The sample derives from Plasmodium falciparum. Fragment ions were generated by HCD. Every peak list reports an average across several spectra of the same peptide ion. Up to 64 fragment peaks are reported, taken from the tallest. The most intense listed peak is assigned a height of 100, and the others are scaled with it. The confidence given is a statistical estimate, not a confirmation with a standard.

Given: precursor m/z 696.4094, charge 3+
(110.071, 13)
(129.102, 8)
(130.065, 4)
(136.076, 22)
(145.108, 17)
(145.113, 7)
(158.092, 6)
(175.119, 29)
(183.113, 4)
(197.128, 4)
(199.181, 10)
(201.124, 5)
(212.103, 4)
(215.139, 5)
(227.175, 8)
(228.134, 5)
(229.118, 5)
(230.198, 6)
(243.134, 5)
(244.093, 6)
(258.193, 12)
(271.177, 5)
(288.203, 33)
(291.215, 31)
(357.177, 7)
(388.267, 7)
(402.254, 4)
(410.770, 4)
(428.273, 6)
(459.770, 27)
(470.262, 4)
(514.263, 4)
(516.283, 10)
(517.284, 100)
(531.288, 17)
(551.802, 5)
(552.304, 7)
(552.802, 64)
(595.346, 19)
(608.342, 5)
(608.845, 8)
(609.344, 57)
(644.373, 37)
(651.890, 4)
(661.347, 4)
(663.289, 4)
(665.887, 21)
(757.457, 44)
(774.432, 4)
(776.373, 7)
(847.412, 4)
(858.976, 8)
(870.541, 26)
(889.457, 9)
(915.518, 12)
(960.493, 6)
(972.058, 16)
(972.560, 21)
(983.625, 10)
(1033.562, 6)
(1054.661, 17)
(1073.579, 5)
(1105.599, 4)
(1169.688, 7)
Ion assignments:
| m/z | ion |
|---|---|
| 175.119 | y1 |
| 288.203 | y2 |
| 644.373 | y5 |
| 757.457 | y6 |
| 870.541 | y7 |
| 983.625 | y8 |
| 1054.661 | y9 |
| 1169.688 | y10 |
| 858.976 | y13²⁺ |
| 915.518 | y14²⁺ |
| 258.193 | b1 |
| 402.254 | b4²⁺ |
| 459.770 | b5²⁺ |
| 1033.562 | b6 |
| 517.284 | b6²⁺ |
| 552.802 | b7²⁺ |
| 609.344 | b8²⁺ |
| 665.887 | b9²⁺ |
| 158.092 | y1-NH3 |
| 271.177 | y2-NH3 |
| 514.263 | y4-NH3 |
| 230.198 | a1 |
| 199.181 | int(LI-CO) |
| 215.139 | int(EI-CO) |
| 227.175 | int(LI) |
| 228.134 | int(LN) |
| 243.134 | int(EI) |
| 244.093 | int(NE) |
| 357.177 | int(LNE) |
| 470.262 | int(ILNE) |
| 661.347 | int(LC(+57.02)K(+144.10)D) |
| 663.289 | int(C(+57.02)K(+144.10)DD) |
| 145.108 | cleaved tag |
First choice: (+144.10)-LLC(+57.02)K(+144.10)DDALIILNEIR
Confidence in the match: 0.99
Modifications: an iTRAQ 4-plex tag on the N-terminus, carbamidomethylation on C3 and an iTRAQ 4-plex tag on K4
Formula: C87[13C]6H163N23[15N]2O26S
Monoisotopic mass: 2086.2064 Da
Intensity explained: 69%
Residues whose order the peaks leave open: C3-K4, L11-E13